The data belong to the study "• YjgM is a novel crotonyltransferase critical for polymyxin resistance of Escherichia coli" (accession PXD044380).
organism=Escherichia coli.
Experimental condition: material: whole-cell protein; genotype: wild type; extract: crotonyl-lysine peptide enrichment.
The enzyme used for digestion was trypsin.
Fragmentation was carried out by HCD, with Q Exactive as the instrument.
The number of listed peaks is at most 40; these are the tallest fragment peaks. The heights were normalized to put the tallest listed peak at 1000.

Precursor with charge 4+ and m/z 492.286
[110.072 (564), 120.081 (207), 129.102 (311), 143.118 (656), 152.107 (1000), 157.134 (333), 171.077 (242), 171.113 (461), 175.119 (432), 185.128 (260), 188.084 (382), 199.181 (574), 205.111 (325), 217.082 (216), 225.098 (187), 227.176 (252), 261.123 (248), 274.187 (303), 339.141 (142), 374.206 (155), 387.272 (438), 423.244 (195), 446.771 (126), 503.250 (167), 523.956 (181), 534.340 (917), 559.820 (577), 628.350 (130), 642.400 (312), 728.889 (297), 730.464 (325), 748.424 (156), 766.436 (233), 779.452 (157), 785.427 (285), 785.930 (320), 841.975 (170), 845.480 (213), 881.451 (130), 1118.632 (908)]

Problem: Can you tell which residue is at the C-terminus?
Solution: Arginine [R].

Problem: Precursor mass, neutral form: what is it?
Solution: 1965.115 Da, where the mass equals 4 times (m/z − 1.00728).

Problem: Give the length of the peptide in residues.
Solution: A total of 17 residues.

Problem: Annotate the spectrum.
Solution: y1 at 175.12, y5 at 642.40, y6 at 779.45, y7^2 at 446.77, y9 at 1118.63, y9^2 at 559.82, y10^2 at 628.35, y12^2 at 728.89, y13^2 at 785.43, y13^3 at 523.96, y14^2 at 841.98, b2 at 171.11, a2 at 143.12, int NSH at 339.14, Imm-H at 110.07, y13^2 isotope at 785.93

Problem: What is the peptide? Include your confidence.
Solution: VALLLNSHPELHSK[Crotonyl]IAR
Confidence: probable